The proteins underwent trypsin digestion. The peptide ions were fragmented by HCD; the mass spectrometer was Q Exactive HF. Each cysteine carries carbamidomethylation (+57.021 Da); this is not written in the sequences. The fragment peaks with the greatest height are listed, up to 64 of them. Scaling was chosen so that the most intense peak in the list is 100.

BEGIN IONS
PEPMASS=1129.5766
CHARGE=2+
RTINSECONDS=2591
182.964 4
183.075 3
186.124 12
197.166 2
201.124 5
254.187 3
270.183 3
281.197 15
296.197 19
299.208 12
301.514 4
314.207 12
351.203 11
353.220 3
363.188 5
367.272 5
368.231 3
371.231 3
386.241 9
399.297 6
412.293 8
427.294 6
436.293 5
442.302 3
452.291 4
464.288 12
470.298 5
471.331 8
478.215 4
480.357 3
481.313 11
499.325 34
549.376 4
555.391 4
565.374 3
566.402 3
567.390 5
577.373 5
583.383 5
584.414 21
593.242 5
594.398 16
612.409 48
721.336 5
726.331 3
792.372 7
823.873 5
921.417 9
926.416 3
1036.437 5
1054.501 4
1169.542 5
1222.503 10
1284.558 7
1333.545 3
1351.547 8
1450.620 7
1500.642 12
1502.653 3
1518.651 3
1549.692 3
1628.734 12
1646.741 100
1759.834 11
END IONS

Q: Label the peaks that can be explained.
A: y(3) 363.188 | y(4) 478.215 | y(5) 593.242 | y(6) 721.336 | y(7) 792.372 | y(8) 921.417 | y(9) 1036.437 | y(11) 1222.503 | y(12) 1351.547 | y(13) 1450.620 | y(14) 1549.692 | y(15) 1646.741 | y(15)^2 823.873 | y(16) 1759.834 | b(2) 186.124 | b(3) 299.208 | b(4) 386.241 | b(5) 499.325 | b(6) 612.409 | y(12)-H2O 1333.545 | y(15)-H2O 1628.734 | b(3)-H2O 281.197 | b(4)-H2O 368.231 | b(5)-H2O 481.313 | b(6)-H2O 594.398 | a(5) 471.331 | a(6) 584.414 | int. LS 201.124 | int. PVV 296.197 | int. LSL 314.207 | int. LSLI 427.294 | int. KLSL 442.302

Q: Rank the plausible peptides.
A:
1. GKLSLIPVVEGEDEAKDDTDK (99%)

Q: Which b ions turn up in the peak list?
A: b2, b3, b4, b5 and b6.

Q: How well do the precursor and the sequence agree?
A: With a calculated m/z of 1129.5735, the error comes to +2.7 ppm.